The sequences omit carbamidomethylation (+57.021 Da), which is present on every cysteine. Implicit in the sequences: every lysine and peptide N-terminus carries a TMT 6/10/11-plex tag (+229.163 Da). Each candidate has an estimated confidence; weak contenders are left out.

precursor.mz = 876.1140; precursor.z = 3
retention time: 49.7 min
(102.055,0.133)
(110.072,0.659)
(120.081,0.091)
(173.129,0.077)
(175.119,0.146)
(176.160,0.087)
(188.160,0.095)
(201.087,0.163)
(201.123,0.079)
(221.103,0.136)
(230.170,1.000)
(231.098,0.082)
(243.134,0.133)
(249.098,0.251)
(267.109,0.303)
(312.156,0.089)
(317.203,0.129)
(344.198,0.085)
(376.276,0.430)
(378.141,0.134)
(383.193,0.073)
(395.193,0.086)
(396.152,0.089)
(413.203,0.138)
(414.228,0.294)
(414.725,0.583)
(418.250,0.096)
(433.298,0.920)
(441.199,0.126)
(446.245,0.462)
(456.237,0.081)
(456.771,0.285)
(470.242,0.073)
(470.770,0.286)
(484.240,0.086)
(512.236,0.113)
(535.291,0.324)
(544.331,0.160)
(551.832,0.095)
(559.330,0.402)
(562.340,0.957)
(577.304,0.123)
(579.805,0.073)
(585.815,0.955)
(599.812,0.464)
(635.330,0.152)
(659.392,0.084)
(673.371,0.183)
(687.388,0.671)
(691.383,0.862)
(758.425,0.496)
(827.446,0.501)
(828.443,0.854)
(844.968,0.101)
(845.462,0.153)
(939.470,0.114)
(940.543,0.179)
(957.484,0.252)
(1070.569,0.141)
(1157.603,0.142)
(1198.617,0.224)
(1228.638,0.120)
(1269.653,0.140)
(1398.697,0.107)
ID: SELQAS(-h2o)LEEAEASLEHEEGK 0.80 or SELQASLE(-h2o)EAEASLEHEEGK 0.05
Source protein: Myosin-4 (Myh4, Q5SX39)
Location: 1542-1561
Species: Mus musculus
Peak annotations, taking the likeliest candidate:
376.276  y1
433.298  y2
562.340  y3
691.383  y4
828.443  y5
414.725  y5^2
957.484  y6
1070.569  y7
1157.603  y8
1228.638  y9
317.203  b1
446.245  b2
559.330  b3
687.388  b4
758.425  b5
827.446  b6
1198.617  b9
1269.653  b10
1398.697  b11
544.331  y3-H2O
673.371  y4-H2O
939.470  y6-H2O
470.242  y6-H2O^2
418.250  a2
659.392  a4
173.129  internal SL-CO
201.087  internal EA
201.123  internal SL
243.134  internal EL
249.098  internal EH-H2O
267.109  internal EH
312.156  internal S(-h2o)LE
378.141  internal EHE-H2O
383.193  internal AS(-h2o)LE
396.152  internal EHE
441.199  internal S(-h2o)LEE
102.055  immonium E
110.072  immonium H
230.170  intact tag

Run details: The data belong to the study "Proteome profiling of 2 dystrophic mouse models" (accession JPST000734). Biological source: Mus musculus. Experimental condition: strain: C57BL/6 background; material: tibialis anterior muscle; health: mixed: healthy and Duchenne muscular dystrophy models; multiplexed genotypes: wild type, mdx, mdx52 (3 mice each); fraction: IEF fraction 27. The protease here was trypsin. Fragment spectra were generated by HCD and measured on Q Exactive.